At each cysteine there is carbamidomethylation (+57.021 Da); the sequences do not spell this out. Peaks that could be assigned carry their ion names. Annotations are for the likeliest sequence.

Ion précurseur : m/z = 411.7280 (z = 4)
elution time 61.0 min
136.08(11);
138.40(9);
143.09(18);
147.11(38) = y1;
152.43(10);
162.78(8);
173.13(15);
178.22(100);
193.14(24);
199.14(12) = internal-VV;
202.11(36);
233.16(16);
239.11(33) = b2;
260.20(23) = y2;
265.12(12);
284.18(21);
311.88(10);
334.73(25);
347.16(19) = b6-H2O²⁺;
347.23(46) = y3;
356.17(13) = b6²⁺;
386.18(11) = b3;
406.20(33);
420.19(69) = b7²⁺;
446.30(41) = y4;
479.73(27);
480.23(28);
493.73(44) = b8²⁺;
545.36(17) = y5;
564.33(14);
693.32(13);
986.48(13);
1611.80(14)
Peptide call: THFTHSQFIVVSLK
How sure: very strong
Next best: -
Formula: C77H118N20O20; Share of listed intensity explained: 45%; Protein: Structural maintenance of chromosomes protein 2 (SMC2, O95347); Location: 1133-1146; Species: Homo sapiens; Order not shown by the fragments: T1-H2, T4-S6

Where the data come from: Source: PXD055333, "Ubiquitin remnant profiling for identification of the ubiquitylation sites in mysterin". The sample is from Homo sapiens. Conditions of this sample: strain: HEK293T; material: cells; genotype: mysterin RING finger and RZ finger mutant (H4014N/H4509A) overexpression; extract: K-ε-GG ubiquitin remnant peptide enrichment. Digestion enzyme: trypsin. The fragmentation method was HCD, and the measurements were made on Orbitrap Fusion Lumos.